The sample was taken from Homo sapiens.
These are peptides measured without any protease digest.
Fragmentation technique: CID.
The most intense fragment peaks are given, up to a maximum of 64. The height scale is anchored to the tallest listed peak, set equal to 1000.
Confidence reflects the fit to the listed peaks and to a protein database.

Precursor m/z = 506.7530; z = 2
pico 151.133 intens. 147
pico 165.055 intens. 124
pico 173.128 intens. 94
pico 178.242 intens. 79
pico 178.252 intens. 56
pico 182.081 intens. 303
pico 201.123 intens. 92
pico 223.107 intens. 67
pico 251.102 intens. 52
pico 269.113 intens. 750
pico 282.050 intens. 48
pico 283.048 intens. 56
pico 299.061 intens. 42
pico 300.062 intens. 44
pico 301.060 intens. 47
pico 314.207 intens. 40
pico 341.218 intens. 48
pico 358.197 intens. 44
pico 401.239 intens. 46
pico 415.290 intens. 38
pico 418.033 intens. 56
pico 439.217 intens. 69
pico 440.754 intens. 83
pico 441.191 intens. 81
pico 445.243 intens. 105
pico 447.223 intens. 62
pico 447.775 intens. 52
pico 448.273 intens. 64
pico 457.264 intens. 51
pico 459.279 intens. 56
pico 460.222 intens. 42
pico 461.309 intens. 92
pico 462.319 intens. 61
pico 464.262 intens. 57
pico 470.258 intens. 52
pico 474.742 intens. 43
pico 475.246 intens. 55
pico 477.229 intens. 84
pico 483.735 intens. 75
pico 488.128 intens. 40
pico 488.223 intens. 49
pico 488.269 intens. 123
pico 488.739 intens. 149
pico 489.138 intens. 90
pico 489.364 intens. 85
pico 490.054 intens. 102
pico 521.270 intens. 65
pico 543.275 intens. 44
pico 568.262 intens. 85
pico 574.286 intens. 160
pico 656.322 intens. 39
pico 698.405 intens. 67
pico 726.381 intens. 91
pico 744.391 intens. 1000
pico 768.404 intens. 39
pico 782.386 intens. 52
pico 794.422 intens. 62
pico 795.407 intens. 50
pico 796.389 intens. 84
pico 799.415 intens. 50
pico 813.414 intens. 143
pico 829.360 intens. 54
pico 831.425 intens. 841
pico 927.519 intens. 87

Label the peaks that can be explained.
173.128 is int(LS-CO) | 182.081 is y1 | 201.123 is int(LS) | 251.102 is y2-H2O | 269.113 is y2 | 439.217 is y4 | 445.243 is b4 | 568.262 is y5 | 574.286 is b5 | 726.381 is b7-H2O | 744.391 is b7 | 796.389 is y7-H2O | 813.414 is b8-H2O | 831.425 is b8

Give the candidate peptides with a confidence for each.
  TPFVEGLSY: high, 99%

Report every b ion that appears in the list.
b4, b5, b7 and b8.

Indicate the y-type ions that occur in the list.
y1, y2, y4 and y5.

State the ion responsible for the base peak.
Peak at m/z 744.391, assigned b7: the first 7 residues (TPFVEGL), charge 1+.

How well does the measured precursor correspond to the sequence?
The calculated m/z comes out at 506.7529, for an error of +0.1 ppm.